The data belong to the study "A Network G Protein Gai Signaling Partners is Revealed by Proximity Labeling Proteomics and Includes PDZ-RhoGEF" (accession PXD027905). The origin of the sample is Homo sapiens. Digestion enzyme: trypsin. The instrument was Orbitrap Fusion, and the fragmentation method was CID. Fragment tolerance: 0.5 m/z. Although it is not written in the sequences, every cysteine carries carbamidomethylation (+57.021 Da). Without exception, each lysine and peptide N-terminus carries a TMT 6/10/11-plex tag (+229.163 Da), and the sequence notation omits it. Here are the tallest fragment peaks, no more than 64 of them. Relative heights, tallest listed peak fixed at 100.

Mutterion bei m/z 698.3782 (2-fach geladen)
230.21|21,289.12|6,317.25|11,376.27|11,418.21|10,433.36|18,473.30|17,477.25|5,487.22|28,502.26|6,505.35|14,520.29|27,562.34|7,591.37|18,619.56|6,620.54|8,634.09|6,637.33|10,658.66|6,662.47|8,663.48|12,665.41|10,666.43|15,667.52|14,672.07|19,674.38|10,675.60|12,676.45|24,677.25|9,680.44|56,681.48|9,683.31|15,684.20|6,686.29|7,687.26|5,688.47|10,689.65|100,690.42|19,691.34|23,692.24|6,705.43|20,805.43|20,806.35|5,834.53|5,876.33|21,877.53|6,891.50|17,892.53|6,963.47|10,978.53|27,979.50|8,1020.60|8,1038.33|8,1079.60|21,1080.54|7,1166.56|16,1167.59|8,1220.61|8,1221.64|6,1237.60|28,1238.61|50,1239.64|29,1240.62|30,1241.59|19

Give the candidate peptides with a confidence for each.
STSGENASGK, probability 0.99

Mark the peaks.
a1+ 289.12; b1+ 317.25; y1+ 376.27; b2+ 418.21; y2+ 433.36; a3+ 477.25; b3-H2O+ 487.22; y3-H2O+ 502.26; b3+ 505.35; y3+ 520.29; b4+ 562.34; y4+ 591.37; precursor-H2O++ 689.65; b5+ 691.34; b5+ isotope 692.24; y5+ 705.43; b6+ 805.43; b6+ isotope 806.35; y6+ 834.53; b7+ 876.33; b7+ isotope 877.53; y7+ 891.50; y7+ isotope 892.53; b8+ 963.47; y8+ 978.53; y8+ isotope 979.50; b9+ 1020.60; y9+ 1079.60; y9+ isotope 1080.54